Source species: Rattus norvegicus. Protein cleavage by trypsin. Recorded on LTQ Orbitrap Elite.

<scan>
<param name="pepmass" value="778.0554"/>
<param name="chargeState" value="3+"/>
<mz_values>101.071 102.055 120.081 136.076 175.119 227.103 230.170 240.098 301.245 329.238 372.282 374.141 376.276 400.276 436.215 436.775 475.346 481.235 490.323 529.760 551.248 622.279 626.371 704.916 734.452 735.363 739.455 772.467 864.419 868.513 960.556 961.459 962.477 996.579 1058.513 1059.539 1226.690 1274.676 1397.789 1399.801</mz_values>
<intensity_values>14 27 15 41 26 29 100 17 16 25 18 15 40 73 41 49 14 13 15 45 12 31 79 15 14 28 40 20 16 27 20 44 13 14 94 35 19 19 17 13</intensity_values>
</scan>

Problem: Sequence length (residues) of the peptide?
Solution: A total of 19 residues.

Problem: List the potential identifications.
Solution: (+229.16)-GIPELEQYDPPELADSSSR
How sure: 99%
Could also be: none in contention

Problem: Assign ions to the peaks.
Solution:
* 175.119 = y1
* 436.215 = y4
* 622.279 = y6
* 735.363 = y7
* 961.459 = y9
* 481.235 = y9 2+
* 1058.513 = y10
* 529.760 = y10 2+
* 400.276 = b2
* 626.371 = b4
* 739.455 = b5
* 372.282 = a2
* 227.103 = internal PE
* 101.071 = Imm-Q
* 102.055 = Imm-E
* 136.076 = Imm-Y
* 230.170 = whole tag

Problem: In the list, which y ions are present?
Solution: y1, y4, y6, y7, y9 and y10.

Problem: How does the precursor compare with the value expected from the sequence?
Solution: The error is +0.4 ppm relative to the theoretical m/z of 778.0551.

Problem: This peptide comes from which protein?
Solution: N-terminal kinase-like protein (Scyl1, Q5M9F8), residues 177 to 195.

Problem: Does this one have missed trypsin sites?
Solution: Count: 0.